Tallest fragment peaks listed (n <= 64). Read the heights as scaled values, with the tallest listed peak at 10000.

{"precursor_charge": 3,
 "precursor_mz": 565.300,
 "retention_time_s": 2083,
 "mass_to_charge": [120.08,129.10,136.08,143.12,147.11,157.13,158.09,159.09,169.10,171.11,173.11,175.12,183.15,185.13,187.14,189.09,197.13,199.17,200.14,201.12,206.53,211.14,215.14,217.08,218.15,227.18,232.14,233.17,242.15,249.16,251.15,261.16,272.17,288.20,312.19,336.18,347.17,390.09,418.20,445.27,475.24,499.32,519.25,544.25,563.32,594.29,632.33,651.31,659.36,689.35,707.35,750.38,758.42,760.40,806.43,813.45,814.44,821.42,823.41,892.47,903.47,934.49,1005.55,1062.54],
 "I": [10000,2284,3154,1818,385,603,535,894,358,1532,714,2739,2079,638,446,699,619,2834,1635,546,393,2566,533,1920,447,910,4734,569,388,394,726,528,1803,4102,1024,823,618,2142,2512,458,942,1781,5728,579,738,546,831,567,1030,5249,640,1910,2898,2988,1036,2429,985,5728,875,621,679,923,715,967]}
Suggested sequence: IDDHIGVAIAGLTADGR - 0.99
Modifications: none; Calculated mass: 1692.8795 Da; Bonds covered: 12 of 16; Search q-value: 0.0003
Ion assignments:
| m/z | ion |
|---|---|
| 175.12 | y1 |
| 232.14 | y2 |
| 347.17 | y3 |
| 418.20 | y4 |
| 519.25 | y5 |
| 632.33 | y6 |
| 689.35 | y7 |
| 760.40 | y8 |
| 594.29 | b5 |
| 651.31 | b6 |
| 750.38 | b7 |
| 821.42 | b8 |
| 934.49 | b9 |
| 1005.55 | b10 |
| 1062.54 | b11 |
| 158.09 | y1-NH3 |
| 336.18 | y7-H2O++ |
| 201.12 | a2 |
| 242.15 | internal IAG |

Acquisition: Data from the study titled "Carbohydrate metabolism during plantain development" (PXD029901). The origin of the sample is Musa AAB Group. Recorded for this sample: material: fruit pulp; extract: phenol extraction, ammonium acetate precipitation, tryptic digest. The digesting enzyme was trypsin. MS instrument: Q Exactive.